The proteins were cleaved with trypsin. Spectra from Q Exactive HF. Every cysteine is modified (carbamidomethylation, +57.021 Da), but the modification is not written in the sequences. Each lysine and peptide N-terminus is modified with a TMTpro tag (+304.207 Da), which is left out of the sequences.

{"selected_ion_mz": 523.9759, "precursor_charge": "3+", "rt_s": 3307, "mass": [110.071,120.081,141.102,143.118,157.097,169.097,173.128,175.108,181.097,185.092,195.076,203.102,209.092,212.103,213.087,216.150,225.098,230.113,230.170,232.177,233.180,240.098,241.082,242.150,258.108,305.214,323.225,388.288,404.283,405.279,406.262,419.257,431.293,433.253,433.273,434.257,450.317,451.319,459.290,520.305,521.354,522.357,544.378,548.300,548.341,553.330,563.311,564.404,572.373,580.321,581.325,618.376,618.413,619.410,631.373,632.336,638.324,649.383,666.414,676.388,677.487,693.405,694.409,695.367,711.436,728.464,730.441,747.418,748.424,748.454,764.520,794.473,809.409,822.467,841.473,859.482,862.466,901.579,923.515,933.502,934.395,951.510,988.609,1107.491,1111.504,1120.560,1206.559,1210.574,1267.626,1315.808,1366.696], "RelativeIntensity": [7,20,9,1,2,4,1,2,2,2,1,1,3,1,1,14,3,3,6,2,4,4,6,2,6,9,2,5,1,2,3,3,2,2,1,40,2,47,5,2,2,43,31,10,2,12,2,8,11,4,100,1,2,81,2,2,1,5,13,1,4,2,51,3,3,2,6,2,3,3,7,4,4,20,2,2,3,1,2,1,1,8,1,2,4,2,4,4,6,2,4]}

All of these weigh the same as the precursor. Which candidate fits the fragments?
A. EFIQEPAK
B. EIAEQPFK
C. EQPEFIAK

Option A: EFIQEPAK.

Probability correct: 0.99
Peak annotations:
581.325: b2
619.410: y3
694.409: b3
451.319: y1
522.357: y2
434.257: b1
120.081: imm(F)
822.467: b4
666.414: a3
553.330: a2
305.214: cleaved tag
141.102: internal PA-CO
951.510: b5
258.108: internal QE
730.441: y4-H2O
794.473: a4
169.097: internal PA
240.098: internal QE-H2O
406.262: a1
748.454: y4
230.113: internal QE-CO
923.515: a5
563.311: b2-H2O
859.482: y5-NH3
242.150: internal IQ
933.502: b5-H2O